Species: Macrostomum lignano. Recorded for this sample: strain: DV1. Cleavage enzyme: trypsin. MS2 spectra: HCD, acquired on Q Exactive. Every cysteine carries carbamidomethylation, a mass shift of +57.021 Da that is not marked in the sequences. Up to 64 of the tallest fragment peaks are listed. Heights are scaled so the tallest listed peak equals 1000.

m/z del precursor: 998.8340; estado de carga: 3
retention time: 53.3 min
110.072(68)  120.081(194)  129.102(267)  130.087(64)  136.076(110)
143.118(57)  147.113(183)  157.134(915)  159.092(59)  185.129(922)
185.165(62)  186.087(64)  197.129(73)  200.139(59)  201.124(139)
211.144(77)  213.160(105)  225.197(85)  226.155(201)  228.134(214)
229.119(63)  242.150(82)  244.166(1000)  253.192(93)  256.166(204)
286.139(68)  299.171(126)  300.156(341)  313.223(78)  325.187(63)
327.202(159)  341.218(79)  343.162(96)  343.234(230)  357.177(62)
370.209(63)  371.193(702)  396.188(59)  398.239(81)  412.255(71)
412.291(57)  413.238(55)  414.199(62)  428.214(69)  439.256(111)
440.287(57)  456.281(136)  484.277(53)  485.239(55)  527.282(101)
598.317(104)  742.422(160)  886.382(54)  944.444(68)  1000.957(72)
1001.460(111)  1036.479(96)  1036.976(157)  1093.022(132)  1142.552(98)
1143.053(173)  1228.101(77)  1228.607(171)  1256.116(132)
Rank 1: ALADIGGIVLANACGPCIGQWDRQDVPK - very strong
PTMs: only the fixed ones | Precursor error: -1.7 ppm | Intensity explained: 82%
Peak identities: 129.102 is y1-H2O, 130.087 is y1-NH3, 147.113 is y1, 157.134 is a2, 159.092 is imm. W, 185.129 is b2, 185.165 is internal IV-CO, 186.087 is internal AN, 197.129 is internal VP, 201.124 is internal DI-CO, 213.160 is internal IV, 226.155 is y2-H2O, 228.134 is internal IGG, 229.119 is internal DI, 244.166 is y2, 256.166 is b3, 286.139 is internal DIG, 299.171 is internal LAN, 300.156 is internal LAD, 327.202 is internal GGIV, 341.218 is internal IGGI, 343.162 is internal QDV, 343.234 is y3, 357.177 is internal ADIG, 370.209 is internal LANA, 371.193 is b4, 398.239 is internal VLAN, 413.238 is internal LADI, 456.281 is a5, 484.277 is b5, 598.317 is b7, 742.422 is y6, 1000.957 is y17^2, 1001.460 is y17^2 M+1, 1036.479 is y18^2, 1036.976 is y18^2 M+1, 1093.022 is y19^2, 1142.552 is y20^2, 1143.053 is y20^2 M+1, 1228.607 is y10, 1256.116 is y23^2